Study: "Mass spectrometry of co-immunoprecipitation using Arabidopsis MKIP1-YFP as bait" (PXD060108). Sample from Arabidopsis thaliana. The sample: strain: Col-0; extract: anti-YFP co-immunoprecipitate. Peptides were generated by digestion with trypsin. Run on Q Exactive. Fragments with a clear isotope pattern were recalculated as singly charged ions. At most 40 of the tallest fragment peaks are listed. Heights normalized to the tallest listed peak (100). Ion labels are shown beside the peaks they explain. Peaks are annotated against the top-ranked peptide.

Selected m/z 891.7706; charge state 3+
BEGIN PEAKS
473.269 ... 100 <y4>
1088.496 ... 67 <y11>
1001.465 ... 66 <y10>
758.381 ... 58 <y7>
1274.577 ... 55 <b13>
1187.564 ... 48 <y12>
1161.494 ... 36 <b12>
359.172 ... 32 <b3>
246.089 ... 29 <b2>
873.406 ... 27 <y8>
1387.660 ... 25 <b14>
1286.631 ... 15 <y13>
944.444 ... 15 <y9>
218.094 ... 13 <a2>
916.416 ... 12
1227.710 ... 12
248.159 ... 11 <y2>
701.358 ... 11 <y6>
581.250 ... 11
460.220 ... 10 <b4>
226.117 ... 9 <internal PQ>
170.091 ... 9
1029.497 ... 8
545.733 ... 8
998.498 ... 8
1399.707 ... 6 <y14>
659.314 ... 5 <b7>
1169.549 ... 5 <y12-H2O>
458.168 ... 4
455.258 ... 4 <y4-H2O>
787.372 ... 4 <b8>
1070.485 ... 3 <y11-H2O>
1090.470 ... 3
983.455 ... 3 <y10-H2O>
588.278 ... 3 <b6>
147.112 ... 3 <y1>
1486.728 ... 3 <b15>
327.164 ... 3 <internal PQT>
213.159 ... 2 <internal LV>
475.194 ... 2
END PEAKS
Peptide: NMITGAAQMDGAILVVSGADGPMPQTK (99%)
PTMs: none; Elemental formula: C112H189N31O38S3; Backbone bonds with an ion: 19 of 26; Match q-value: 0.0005; Observed mass: 2672.290 Da; Stretches of unproven order: N1-M2, G5-A6, M9-A12, P22-M23, P24-Q25